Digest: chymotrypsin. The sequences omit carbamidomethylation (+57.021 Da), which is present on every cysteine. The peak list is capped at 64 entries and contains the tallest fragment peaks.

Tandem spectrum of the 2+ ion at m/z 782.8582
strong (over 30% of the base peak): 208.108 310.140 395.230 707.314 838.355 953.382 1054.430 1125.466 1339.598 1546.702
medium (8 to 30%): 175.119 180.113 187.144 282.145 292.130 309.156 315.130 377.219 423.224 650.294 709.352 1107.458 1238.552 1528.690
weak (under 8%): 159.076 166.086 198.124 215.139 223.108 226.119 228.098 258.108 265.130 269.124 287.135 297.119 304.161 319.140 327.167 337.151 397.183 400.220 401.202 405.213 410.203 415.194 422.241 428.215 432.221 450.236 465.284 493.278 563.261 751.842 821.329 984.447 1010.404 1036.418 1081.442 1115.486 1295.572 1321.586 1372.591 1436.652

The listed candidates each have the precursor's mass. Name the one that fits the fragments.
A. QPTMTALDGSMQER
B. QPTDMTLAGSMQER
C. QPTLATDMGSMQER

Selected: C, QPTLATDMGSMQER. The number of matched b and y ions is 11 for A, 11 for B and 15 for C.

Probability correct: 99%
Labelled peaks: 175.119: y1 | 304.161: y2 | 432.221: y3 | 563.261: y4 | 650.294: y5 | 707.314: y6 | 838.355: y7 | 953.382: y8 | 1054.430: y9 | 1125.466: y10 | 1238.552: y11 | 1339.598: y12 | 1436.652: y13 | 226.119: b2 | 327.167: b3 | 287.135: y2-NH3 | 415.194: y3-NH3 | 821.329: y7-NH3 | 1036.418: y9-H2O | 1107.458: y10-H2O | 1321.586: y12-H2O | 208.108: b2-H2O | 309.156: b3-H2O | 310.140: b3-NH3 | 422.241: b4-H2O | 423.224: b4-NH3 | 493.278: b5-H2O | 709.352: b7-H2O | 984.447: b10-H2O | 1115.486: b11-H2O | 1372.591: b13-H2O | 198.124: a2 | 187.144: int(TL-CO) | 215.139: int(TL) | 258.108: int(QE) | 401.202: int(LATD)